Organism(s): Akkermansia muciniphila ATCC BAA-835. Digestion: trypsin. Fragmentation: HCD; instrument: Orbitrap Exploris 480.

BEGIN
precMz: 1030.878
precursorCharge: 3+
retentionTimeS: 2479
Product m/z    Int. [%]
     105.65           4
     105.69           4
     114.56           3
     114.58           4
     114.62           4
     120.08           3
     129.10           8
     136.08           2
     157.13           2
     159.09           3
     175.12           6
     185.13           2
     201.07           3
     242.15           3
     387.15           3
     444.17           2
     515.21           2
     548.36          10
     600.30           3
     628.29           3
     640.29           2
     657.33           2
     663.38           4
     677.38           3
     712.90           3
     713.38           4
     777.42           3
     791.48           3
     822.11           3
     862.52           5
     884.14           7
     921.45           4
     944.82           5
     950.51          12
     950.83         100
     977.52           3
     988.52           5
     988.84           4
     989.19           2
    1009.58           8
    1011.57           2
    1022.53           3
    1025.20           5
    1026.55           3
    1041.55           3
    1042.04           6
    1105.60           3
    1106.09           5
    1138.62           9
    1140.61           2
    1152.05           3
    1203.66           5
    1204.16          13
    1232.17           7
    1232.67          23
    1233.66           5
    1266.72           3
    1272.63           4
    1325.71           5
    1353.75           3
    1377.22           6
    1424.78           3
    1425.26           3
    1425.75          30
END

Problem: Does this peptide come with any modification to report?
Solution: No, none to report.

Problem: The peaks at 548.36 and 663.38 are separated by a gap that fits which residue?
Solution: Here the gap is 115.02, a match for aspartate (D) with its residue mass of 115.03.

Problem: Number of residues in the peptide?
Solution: Number of residues: 28.

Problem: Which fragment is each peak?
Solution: 120.08 (imm. F); 159.09 (imm. W); 175.12 (y1); 242.15 (b3); 387.15 (PCW internal); 444.17 (PCWG internal); 548.36 (y4); 600.30 (a6); 628.29 (b6); 640.29 (PCWGPV internal); 663.38 (y5); 677.38 (y11 2+); 712.90 (y12 2+); 777.42 (y13 2+); 791.48 (y6); 862.52 (y7); 1009.58 (y8); 1025.20 (parent-NH3 3+); 1041.55 (y18 2+); 1105.60 (y19 2+); 1106.09 (y19 2+ iso1); 1138.62 (y9); 1203.66 (y21 2+); 1204.16 (y21 2+ iso1); 1232.17 (y22 2+); 1266.72 (y10); 1353.75 (y11); 1424.78 (y12)

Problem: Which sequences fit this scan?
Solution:
* AGIPCWGPVKESAQLEASKEFAKDFLLR - confident, 99%